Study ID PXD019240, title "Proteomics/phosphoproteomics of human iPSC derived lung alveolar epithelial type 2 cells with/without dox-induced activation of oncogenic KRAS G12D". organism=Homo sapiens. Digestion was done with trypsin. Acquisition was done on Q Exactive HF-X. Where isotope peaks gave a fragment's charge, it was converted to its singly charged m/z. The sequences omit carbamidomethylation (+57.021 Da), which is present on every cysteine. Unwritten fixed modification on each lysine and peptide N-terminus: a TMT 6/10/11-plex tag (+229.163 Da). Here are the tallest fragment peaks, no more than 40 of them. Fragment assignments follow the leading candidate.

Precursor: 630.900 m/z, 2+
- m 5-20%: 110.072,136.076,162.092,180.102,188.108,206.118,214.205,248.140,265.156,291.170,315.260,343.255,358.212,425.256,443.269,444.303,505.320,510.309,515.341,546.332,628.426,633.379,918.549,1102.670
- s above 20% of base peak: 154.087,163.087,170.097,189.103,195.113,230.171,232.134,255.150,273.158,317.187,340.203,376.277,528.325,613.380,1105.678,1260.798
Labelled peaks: 376.277 [y1+ +K], 505.320 [y2+ +E], 633.379 [y3+ +Q], 918.549 [y6+ +TAL], 343.255 [b1+ +L], 444.303 [b2+ +T], 515.341 [b3+ +A], 628.426 [b4+ +L], 315.260 [a1+], 1260.798 [parent+], 230.171 [cleaved tag]
Match: LTALQEK
Probability correct: 90%
Modified residues: only the fixed ones
Theoretical neutral mass: 1259.7855 Da
Protein: Isoform 2 of Sarcolemmal membrane-associated protein (SLMAP, Q14BN4-2)
Location: 374-380
Species: Homo sapiens
Precursor neutral mass: 1259.785 Da
Residues the ladder does not order: none